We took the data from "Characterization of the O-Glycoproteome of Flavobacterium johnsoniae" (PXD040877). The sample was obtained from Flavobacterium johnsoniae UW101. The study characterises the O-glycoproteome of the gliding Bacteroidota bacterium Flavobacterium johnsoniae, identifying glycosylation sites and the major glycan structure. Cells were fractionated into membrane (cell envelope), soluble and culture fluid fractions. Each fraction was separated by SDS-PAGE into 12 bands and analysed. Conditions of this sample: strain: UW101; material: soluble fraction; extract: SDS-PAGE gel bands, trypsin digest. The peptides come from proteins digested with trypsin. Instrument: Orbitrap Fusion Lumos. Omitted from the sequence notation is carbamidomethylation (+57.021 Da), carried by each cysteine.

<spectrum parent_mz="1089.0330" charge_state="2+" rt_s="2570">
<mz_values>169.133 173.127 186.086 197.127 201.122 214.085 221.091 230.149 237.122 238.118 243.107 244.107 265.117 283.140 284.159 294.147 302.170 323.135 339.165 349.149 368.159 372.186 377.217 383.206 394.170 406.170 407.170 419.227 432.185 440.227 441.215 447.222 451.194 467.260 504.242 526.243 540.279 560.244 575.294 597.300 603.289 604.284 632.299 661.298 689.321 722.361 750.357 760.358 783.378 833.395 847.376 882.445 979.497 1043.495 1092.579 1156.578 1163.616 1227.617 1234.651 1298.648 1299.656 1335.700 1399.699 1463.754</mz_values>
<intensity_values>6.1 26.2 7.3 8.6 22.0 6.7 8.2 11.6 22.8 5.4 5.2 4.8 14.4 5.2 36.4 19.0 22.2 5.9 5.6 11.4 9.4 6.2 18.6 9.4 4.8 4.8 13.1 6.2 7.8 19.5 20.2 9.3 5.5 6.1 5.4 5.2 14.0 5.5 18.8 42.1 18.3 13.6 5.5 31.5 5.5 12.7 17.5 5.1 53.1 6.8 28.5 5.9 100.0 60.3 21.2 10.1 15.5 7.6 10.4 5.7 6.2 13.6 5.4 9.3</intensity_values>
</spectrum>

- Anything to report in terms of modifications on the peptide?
  Yes, list oxidation on M19.

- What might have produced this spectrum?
  1) SLTYGQGATAALPVWGYFM(+15.99)K - 0.99

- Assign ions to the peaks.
  294.147 is y2; 441.215 is y3; 661.298 is y5; 847.376 is y6; 1043.495 is y8; 1156.578 is y9; 1227.617 is y10; 1298.648 is y11; 1399.699 is y12; 201.122 is b2; 302.170 is b3; 230.149 is y2-CH4SO; 377.217 is y3-CH4SO; 540.279 is y4-CH4SO; 597.300 is y5-CH4SO; 783.378 is y6-CH4SO; 882.445 is y7-CH4SO; 979.497 is y8-CH4SO; 1092.579 is y9-CH4SO; 1163.616 is y10-CH4SO; 1234.651 is y11-CH4SO; 1335.700 is y12-CH4SO; 1463.754 is y14-CH4SO; 284.159 is b3-H2O; 447.222 is b4-H2O; 504.242 is b5-H2O; 632.299 is b6-H2O; 689.321 is b7-H2O; 760.358 is b8-H2O; 173.127 is a2; 243.107 is internal-GQG; 349.149 is internal-YGQ; 368.159 is internal-GYF; 383.206 is internal-PVW; 406.170 is internal-YGQG; 407.170 is internal-WGY; 440.227 is internal-PVWG; 603.289 is internal-PVWGY; 750.357 is internal-PVWGYF; 1299.656 is y11 isotope

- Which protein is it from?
  Candidate bifunctional family GT51 beta-glycosyltransferase/PBP transpeptidase (Candidate murein polymerase) Glycosyltransferase family 51 (Fjoh_0889, A5FLJ8), residues 700 to 719.

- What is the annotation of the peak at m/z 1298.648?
  m/z 1298.648 = y11; the last 11 residues (AALPVWGYFMK), charge 1+.

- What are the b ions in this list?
  b2 and b3.

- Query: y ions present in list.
  y2, y3, y5, y6, y8, y9, y10, y11 and y12.